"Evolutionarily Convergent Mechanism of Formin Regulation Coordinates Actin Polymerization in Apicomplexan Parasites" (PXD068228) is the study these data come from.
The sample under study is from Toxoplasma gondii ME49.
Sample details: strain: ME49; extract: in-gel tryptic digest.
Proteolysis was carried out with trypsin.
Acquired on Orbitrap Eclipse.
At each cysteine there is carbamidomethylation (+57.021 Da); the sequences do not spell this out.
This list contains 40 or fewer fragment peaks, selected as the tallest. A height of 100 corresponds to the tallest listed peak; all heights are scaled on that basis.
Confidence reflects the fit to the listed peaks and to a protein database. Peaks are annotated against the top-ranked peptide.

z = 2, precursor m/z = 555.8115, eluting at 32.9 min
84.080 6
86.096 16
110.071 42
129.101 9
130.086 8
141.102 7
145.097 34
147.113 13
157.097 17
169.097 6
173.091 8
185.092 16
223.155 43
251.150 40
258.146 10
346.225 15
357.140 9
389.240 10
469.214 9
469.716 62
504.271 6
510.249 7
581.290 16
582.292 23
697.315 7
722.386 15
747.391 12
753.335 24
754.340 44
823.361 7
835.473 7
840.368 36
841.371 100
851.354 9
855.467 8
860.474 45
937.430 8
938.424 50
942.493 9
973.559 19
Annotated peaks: 147.113: y1 | 389.240: y3 | 504.271: y4 | 747.391: y7 | 860.474: y8 | 973.559: y9 | 251.150: b2 | 722.386: b7 | 835.473: b8 | 129.101: y1-H2O | 130.086: y1-NH3 | 258.146: y2-H2O | 346.225: b3-H2O | 223.155: a2 | 84.080: Imm-K-NH3 | 86.096: Imm-L/I | 110.071: Imm-H
Candidate: HLLATADLEK - near certain, 99%
PTMs: none | Chemical formula: C49H83N13O16 | Calculated mass: 1109.6081 Da | Precursor error: +0.3 ppm | Backbone bonds with an ion: 7 of 9 | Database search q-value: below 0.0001 | Protein's organism: Toxoplasma gondii | Residues whose order the peaks leave open: A4-A6
Likely also present: TAPSGDAMFGR, charge 2, m/z 555.26; its peaks: 173.091: b2 | 510.249: y4 | 581.290: y5 | 753.335: y7 | 840.368: y8